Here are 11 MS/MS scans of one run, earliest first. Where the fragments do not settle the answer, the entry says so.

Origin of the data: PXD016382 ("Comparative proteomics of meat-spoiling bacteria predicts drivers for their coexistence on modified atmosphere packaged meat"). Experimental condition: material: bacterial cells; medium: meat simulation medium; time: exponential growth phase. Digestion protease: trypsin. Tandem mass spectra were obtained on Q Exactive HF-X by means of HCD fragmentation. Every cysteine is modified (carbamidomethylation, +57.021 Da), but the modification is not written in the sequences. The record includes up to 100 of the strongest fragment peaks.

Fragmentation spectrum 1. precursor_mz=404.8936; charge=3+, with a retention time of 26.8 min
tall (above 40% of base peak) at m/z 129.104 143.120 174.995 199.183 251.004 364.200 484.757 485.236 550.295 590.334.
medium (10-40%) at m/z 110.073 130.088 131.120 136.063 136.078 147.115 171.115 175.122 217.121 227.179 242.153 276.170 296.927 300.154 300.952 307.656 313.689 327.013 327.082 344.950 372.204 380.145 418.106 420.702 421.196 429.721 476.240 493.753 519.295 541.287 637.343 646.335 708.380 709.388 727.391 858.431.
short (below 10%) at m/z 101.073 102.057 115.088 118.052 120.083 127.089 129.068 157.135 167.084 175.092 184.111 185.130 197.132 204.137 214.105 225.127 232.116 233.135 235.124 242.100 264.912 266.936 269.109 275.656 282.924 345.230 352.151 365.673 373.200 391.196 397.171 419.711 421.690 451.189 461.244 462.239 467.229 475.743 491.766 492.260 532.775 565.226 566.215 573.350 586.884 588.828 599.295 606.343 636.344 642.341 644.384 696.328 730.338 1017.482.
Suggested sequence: ILQMHAN[+0.9840]TRK
Confidence in the match: very likely
Competing matches: nothing close
Annotated peaks: 147.115 is y1; 519.295 is y4; 590.334 is y5; 727.391 is y6; 364.200 is y6++; 858.431 is y7; 429.721 is y7++; 493.753 is y8++; 550.295 is y9++; 227.179 is b2; 129.104 is y1-H2O; 130.088 is y1-NH3; 709.388 is y6-H2O; 485.236 is y8-NH3++; 541.287 is y9-H2O++; 199.183 is a2; 397.171 is int QMH; 101.073 is immonium Q; 110.073 is immonium H

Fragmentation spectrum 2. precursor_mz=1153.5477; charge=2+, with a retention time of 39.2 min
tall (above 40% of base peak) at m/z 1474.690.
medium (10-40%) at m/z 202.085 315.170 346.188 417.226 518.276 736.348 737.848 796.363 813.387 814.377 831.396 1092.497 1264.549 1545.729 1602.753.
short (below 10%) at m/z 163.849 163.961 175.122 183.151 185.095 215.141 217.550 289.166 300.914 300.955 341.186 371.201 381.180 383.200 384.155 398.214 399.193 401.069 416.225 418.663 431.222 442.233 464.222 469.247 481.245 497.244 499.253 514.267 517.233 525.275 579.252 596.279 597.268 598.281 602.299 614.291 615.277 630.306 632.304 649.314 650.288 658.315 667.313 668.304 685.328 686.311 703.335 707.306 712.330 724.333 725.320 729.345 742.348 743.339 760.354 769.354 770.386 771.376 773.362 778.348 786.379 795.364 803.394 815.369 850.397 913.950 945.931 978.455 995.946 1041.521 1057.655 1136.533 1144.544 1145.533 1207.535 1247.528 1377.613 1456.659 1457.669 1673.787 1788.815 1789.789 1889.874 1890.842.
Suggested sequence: SNLTTDAGAPIGDNQNSMTAGNR via the M+1 peak
Confidence in the match: near certain
Competing matches: nothing close
Annotated peaks: 175.122 is y1; 289.166 is y2; 346.188 is y3; 417.226 is y4; 518.276 is y5; 649.314 is y6; 736.348 is y7; 850.397 is y8; 978.455 is y9; 1092.497 is y10; 1207.535 is y11; 1264.549 is y12; 1474.690 is y14; 737.848 is y14++; 1545.729 is y15; 773.362 is y15++; 1602.753 is y16; 1673.787 is y17; 1788.815 is y18; 1889.874 is y19; 202.085 is b2; 315.170 is b3; 632.304 is b6; 703.335 is b7; 760.354 is b8; 831.396 is b9; 1247.528 is y12-NH3; 1457.669 is y14-NH3; 399.193 is b4-NH3; 499.253 is b5-H2O; 614.291 is b6-H2O; 615.277 is b6-NH3; 685.328 is b7-H2O; 686.311 is b7-NH3; 742.348 is b8-H2O; 743.339 is b8-NH3; 813.387 is b9-H2O; 814.377 is b9-NH3; 803.394 is a9; 215.141 is int LT; 383.200 is int PIGD; 431.222 is int LTTD; 497.244 is int PIGDN

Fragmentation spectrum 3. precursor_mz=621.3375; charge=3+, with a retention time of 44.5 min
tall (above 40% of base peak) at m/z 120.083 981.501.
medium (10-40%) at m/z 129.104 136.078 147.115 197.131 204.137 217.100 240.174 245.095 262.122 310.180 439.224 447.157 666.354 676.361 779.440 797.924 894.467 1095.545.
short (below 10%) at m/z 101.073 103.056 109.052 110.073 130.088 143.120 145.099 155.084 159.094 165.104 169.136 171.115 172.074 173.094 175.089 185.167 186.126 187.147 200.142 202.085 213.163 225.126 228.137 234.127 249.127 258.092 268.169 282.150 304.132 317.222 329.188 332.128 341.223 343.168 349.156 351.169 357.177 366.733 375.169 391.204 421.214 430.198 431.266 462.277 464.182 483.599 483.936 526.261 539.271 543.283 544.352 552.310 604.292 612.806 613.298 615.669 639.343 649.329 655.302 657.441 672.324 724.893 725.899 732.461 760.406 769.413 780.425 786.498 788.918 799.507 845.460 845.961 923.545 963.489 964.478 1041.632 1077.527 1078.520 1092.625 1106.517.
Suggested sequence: unidentified

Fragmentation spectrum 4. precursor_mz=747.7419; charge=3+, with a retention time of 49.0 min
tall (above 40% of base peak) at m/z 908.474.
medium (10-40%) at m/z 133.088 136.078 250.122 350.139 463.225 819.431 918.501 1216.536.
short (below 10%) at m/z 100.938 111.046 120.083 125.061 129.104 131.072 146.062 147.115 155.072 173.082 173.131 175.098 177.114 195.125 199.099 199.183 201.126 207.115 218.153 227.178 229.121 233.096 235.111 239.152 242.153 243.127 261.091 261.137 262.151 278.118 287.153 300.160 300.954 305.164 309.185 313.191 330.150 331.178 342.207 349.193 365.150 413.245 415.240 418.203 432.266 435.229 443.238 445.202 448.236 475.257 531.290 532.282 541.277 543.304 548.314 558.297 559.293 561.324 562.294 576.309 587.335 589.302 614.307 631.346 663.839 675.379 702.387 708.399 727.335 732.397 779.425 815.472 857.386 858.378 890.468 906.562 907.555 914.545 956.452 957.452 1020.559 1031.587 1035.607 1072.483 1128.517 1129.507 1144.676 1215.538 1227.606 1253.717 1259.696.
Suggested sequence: DINEEVNKGEVVVIIGPSGSGK via the M+1 peak
Confidence in the match: very likely
Competing matches: nothing close
Annotated peaks: 147.115 is y1; 435.229 is y5; 532.282 is y6; 589.302 is y7; 702.387 is y8; 815.472 is y9; 914.545 is y10; 229.121 is b2; 1227.606 is b11; 614.307 is b11++; 663.839 is b12++; 129.104 is y1-H2O; 418.203 is y5-NH3; 463.225 is b8-NH3++; 201.126 is a2

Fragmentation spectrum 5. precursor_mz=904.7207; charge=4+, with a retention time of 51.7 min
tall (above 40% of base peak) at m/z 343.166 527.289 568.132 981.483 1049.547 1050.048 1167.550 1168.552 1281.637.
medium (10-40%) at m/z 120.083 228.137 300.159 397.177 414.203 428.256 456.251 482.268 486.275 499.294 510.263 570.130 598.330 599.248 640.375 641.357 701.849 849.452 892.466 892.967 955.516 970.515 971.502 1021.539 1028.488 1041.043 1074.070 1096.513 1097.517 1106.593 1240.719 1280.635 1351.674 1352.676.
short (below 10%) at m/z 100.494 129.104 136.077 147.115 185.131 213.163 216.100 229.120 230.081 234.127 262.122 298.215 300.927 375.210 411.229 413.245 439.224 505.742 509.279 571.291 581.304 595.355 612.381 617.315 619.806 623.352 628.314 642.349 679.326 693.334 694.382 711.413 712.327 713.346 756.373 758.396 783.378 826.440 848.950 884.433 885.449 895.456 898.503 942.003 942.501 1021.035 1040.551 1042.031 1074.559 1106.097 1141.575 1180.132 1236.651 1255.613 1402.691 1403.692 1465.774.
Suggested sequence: RNQELDQSGINFIGTGVSGGEEGALKGPAIMPGGQK via the M+3 peak
Confidence in the match: very likely
Competing matches: nothing close
Annotated peaks: 147.115 is y1; 486.275 is y5; 617.315 is y6; 955.516 is y10; 848.950 is y18++; 892.466 is y19++; 942.003 is y20++; 970.515 is y21++; 1021.035 is y22++; 1049.547 is y23++; 1106.097 is y24++; 1236.651 is y26++; 756.373 is b6; 884.433 is b7; 1028.488 is b9; 1141.575 is b10; 571.291 is b10++; 1255.613 is b11; 628.314 is b11++; 1402.691 is b12; 701.849 is b12++; 758.396 is b13++; 129.104 is y1-H2O; 1040.551 is y23-H2O++; 1041.043 is y23-NH3++; 505.742 is b9-H2O++; 619.806 is b11-NH3++; 693.334 is b12-NH3++; 120.083 is immonium F; 849.452 is y18++ M+1; 892.967 is y19++ M+1; 942.501 is y20++ M+1; 1021.539 is y22++ M+1; 1050.048 is y23++ M+1; 1106.593 is y24++ M+1; 1403.692 is b12 M+1

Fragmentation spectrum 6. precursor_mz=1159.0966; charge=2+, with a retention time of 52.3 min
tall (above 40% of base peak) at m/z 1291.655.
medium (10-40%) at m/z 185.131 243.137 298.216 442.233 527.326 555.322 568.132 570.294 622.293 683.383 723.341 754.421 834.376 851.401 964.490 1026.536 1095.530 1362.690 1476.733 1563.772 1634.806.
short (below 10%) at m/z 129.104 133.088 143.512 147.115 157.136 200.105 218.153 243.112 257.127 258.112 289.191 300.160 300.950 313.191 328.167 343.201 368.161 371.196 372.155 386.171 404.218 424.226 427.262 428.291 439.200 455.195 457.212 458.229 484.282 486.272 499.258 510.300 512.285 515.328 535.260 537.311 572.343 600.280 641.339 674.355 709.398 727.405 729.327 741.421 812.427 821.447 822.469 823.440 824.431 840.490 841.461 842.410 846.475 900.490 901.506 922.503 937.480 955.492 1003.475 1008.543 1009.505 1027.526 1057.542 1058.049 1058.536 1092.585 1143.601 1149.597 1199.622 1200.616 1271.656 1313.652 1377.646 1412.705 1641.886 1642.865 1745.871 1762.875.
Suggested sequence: LSQEIGLVVGM[+15.9949]TGDGVNDSPALK via the M+1 peak
Confidence in the match: very likely
Competing matches: nothing close
Annotated peaks: 147.115 is y1; 428.291 is y4; 515.328 is y5; 900.490 is y9; 1377.646 is y14; 1476.733 is y15; 1745.871 is y18; 1058.536 is y21++; 458.229 is b4; 741.421 is b7; 840.490 is b8; 1143.601 is b11; 129.104 is y1-H2O; 1313.652 is y14-CH4SO; 822.469 is b8-H2O; 1149.597 is parent-H2O++

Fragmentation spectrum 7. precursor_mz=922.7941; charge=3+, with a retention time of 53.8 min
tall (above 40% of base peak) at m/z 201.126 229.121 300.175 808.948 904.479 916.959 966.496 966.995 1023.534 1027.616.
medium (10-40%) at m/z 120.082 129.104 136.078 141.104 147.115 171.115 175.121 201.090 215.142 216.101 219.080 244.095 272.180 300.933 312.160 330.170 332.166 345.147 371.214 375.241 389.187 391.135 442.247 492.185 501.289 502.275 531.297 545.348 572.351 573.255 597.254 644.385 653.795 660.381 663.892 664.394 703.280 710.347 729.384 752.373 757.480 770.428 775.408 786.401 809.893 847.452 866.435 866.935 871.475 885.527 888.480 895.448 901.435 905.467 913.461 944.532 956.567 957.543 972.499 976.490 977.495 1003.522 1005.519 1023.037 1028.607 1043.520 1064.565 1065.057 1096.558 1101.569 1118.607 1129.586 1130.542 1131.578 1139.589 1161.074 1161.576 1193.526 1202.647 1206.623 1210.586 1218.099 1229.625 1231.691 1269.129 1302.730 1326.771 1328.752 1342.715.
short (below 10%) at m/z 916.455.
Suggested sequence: DLTNEM[+15.9949]IVTIDGEDAKDLDDAVTVR via the M+2 peak
Confidence in the match: near certain
Competing matches: nothing close
Annotated peaks: 175.121 is y1; 375.241 is y3; 545.348 is y5; 660.381 is y6; 775.408 is y7; 888.480 is y8; 1003.522 is y9; 1202.647 is y11; 752.373 is y14++; 809.893 is y15++; 866.435 is y16++; 916.959 is y17++; 966.496 is y18++; 1023.037 is y19++; 1096.558 is y20++; 1161.074 is y21++; 1218.099 is y22++; 229.121 is b2; 330.170 is b3; 573.255 is b5; 312.160 is b3-H2O; 201.126 is a2; 916.455 is parent-NH3+++; 345.147 is int TNE; 391.135 is int NEM[+15.9949]; 492.185 is int TNEM[+15.9949]; 866.935 is y16++ M+1; 966.995 is y18++ M+1; 1023.534 is y19++ M+1; 1161.576 is y21++ M+1

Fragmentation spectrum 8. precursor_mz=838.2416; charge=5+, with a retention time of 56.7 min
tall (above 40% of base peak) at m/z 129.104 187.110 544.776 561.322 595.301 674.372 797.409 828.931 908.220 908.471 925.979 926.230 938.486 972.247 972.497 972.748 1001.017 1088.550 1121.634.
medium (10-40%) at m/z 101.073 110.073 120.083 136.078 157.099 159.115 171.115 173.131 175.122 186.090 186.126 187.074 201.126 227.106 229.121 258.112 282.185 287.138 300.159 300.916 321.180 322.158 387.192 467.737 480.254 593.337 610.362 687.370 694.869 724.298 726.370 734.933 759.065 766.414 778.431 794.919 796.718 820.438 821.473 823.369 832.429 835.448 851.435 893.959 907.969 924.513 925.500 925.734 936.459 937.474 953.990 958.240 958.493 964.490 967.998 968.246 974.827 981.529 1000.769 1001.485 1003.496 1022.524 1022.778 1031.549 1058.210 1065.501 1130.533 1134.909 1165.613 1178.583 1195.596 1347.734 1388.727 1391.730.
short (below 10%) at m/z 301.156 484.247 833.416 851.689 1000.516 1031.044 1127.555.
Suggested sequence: VSLGEAGGITQHIGAYQIDVDGKPITFLDTPGHAAFTTMR via the M+2 peak
Confidence in the match: very likely
Competing matches: nothing close
Annotated peaks: 175.122 is y1; 726.370 is y6; 797.409 is y7; 467.737 is y8++; 1088.550 is y10; 544.776 is y10++; 595.301 is y11++; 833.416 is y15++; 938.486 is y17++; 1031.044 is y19++; 759.065 is y21+++; 1195.596 is y22++; 974.827 is y27+++; 1058.210 is y29+++; 187.110 is b2; 1391.730 is b15; 1022.524 is y19-NH3++; 1388.727 is y25-H2O++; 282.185 is b3-H2O; 766.414 is b9-H2O; 687.370 is b15-H2O++; 159.115 is a2; 186.090 is int AGG; 258.112 is int GEA; 300.159 is int LGE; 301.156 is int DGK; 387.192 is int SLGE; 101.073 is immonium Q; 110.073 is immonium H; 120.083 is immonium F; 136.078 is immonium Y; 1031.549 is y19++ M+1

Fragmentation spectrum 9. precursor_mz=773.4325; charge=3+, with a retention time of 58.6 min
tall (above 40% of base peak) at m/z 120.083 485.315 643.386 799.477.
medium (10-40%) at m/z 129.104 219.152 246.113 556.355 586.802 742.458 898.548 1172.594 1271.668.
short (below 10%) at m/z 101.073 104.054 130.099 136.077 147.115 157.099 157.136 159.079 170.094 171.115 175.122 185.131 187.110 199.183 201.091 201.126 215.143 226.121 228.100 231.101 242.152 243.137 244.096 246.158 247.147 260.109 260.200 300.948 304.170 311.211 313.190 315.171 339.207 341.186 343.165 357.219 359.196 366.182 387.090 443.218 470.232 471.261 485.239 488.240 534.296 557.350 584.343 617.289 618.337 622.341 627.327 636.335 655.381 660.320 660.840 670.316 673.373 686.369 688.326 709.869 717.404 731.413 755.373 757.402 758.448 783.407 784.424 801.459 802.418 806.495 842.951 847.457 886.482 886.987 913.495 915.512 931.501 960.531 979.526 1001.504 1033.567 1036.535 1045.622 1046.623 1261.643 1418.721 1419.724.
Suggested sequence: TGSLEEALKGADVFVGVSAPGALK via the M+2 peak
Confidence in the match: near certain
Competing matches: nothing close
Annotated peaks: 147.115 is y1; 260.200 is y2; 485.315 is y5; 556.355 is y6; 643.386 is y7; 742.458 is y8; 799.477 is y9; 898.548 is y10; 1045.622 is y11; 758.448 is y16++; 159.079 is b2; 246.113 is b3; 359.196 is b4; 488.240 is b5; 617.289 is b6; 688.326 is b7; 1172.594 is b12; 586.802 is b12++; 1271.668 is b13; 636.335 is b13++; 1418.721 is b14; 709.869 is b14++; 129.104 is y1-H2O; 313.190 is y7-H2O++; 228.100 is b3-H2O; 341.186 is b4-H2O; 470.232 is b5-H2O; 670.316 is b7-H2O; 783.407 is b8-H2O; 627.327 is b13-H2O++; 157.099 is int VG; 157.136 is int AL-CO; 185.131 is int AL; 187.110 is int VS; 201.091 is int EA; 201.126 is int SL; 215.143 is int LE-CO; 219.152 is int VF-CO; 226.121 is int APG; 242.152 is int GAL; 243.137 is int LE; 244.096 is int GAD; 247.147 is int VF; 304.170 is int FVG; 315.171 is int GVSA; 339.207 is int PGAL; 343.165 is int GADV; 443.218 is int LEEA; 120.083 is immonium F; 1046.623 is y11 M+1; 1419.724 is b14 M+1

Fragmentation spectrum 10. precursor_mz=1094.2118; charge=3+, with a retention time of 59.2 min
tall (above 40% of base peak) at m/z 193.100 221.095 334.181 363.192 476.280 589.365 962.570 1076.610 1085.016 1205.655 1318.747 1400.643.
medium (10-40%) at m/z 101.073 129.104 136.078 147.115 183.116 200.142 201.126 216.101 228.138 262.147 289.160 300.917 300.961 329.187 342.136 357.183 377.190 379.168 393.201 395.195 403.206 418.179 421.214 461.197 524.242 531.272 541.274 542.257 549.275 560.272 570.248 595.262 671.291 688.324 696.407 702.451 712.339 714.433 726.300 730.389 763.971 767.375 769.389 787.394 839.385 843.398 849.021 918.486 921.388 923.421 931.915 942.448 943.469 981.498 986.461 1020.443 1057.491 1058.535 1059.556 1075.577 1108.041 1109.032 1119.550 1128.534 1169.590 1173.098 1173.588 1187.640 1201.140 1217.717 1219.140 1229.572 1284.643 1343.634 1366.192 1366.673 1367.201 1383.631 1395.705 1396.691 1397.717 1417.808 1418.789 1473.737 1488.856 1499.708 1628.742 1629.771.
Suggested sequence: GYLSQYMVTDNDKM[+15.9949]EAVLENPYILITDK via the M+1 peak
Confidence in the match: near certain
Competing matches: nothing close
Annotated peaks: 147.115 is y1; 262.147 is y2; 363.192 is y3; 476.280 is y4; 589.365 is y5; 702.451 is y6; 962.570 is y8; 1076.610 is y9; 1205.655 is y10; 1318.747 is y11; 1417.808 is y12; 1488.856 is y13; 1169.590 is y20++; 1219.140 is y21++; 1284.643 is y22++; 1366.192 is y23++; 1473.737 is y25++; 221.095 is b2; 334.181 is b3; 421.214 is b4; 549.275 is b5; 712.339 is b6; 942.448 is b8; 931.915 is b16++; 129.104 is y1-H2O; 1187.640 is y10-H2O; 403.206 is b4-H2O; 531.272 is b5-H2O; 193.100 is a2; 329.187 is int LSQ; 357.183 is int LEN; 379.168 is int SQY; 101.073 is immonium Q; 136.078 is immonium Y

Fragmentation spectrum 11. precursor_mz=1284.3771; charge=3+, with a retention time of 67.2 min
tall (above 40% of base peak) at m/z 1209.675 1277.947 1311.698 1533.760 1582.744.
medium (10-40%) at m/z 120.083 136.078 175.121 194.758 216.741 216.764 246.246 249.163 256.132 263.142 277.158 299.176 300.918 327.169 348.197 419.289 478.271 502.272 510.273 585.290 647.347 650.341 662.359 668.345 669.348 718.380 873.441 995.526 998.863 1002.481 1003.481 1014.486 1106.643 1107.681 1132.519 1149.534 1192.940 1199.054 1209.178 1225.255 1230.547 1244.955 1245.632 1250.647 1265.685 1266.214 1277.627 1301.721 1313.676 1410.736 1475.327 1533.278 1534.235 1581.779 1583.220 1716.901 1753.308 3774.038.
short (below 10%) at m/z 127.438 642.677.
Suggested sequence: YLAATSFM[+15.9949]TFVALPTEEKPVILVPLVEPETLEER via the M+2 peak
Confidence in the match: very likely
Competing matches: nothing close
Annotated peaks: 175.121 is y1; 647.347 is y5; 873.441 is y7; 1002.481 is y8; 1311.698 is y11; 1410.736 is y12; 1209.178 is y21++; 277.158 is b2; 348.197 is b3; 1149.534 is b10; 502.272 is b5-H2O; 249.163 is a2; 585.290 is int PTEEK; 120.083 is immonium F; 136.078 is immonium Y; 1003.481 is y8 M+1; 1209.675 is y21++ M+1